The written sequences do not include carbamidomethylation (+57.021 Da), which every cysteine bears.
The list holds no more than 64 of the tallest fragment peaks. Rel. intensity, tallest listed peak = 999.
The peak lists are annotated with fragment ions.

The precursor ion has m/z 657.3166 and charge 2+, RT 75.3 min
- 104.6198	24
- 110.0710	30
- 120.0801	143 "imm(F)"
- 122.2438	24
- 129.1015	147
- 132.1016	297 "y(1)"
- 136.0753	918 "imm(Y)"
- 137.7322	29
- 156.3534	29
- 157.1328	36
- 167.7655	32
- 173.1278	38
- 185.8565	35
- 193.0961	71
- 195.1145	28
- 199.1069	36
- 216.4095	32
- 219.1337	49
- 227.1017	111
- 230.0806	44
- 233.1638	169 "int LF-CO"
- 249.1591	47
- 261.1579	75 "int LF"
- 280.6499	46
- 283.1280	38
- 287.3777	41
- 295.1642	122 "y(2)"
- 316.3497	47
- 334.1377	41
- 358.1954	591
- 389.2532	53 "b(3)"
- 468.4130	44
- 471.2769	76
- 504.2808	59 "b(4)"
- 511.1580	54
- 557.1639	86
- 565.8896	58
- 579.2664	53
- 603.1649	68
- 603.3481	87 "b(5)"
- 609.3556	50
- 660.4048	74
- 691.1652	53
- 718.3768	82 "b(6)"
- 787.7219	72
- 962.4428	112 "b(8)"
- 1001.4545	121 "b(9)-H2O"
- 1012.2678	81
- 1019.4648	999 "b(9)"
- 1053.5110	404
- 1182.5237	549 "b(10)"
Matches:
- KLFDVDEDGYI (0.99)
Matched intensity: 57%
Bonds covered: 7 of 10
From protein: Lysophosphatidylcholine acyltransferase 2 (LPCAT2, Q7L5N7)
Neutral mass: 1312.619 Da
Order not shown by the fragments: K1-F3, E7-D8

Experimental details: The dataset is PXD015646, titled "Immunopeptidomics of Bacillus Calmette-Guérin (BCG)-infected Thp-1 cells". Experimental condition: organism: Homo sapiens infected with Mycobacterium bovis BCG; strain: THP-1; material: macrophage-like cells (PMA-differentiated); treatment: infection with BCG-GFP; extract: HLA class I-bound peptides (W6/32 immunoprecipitation); fraction: pooled odd HPLC fractions. Note that the peptides were measured with no protease digestion. Spectra from Orbitrap Fusion Lumos.